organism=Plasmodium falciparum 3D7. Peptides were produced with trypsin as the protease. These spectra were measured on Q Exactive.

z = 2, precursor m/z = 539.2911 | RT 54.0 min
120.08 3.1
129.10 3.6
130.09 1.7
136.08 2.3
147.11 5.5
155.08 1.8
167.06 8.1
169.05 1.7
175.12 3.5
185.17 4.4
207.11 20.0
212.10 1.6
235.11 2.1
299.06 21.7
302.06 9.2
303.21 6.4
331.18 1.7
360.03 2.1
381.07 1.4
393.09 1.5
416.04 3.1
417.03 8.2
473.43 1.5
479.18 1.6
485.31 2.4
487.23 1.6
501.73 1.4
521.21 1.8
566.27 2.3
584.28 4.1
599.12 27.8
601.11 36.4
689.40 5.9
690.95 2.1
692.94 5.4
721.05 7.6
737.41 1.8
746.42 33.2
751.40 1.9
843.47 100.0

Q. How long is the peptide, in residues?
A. 11 amino acid residues.

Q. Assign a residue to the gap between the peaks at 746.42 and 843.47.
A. The gap equals 97.05 and corresponds to proline (P), which has a residue mass of 97.05.

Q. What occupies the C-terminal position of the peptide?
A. Residue: lysine (K).

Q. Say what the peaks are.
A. y1 (147.11); y5 (485.31); y7 (689.40); y8 (746.42); y9 (843.47); b2 (235.11); y1-H2O (129.10); y1-NH3 (130.09); a2 (207.11); internal PG (155.08); internal PGG (212.10); Imm-F (120.08)

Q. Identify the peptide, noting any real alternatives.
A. SFPGGFGPAIK
ID confidence: confident, 98%
Other candidates: -

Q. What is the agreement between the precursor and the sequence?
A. Taking 539.2900 as the calculated m/z, the error equals +2.0 ppm.

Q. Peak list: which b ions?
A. b2.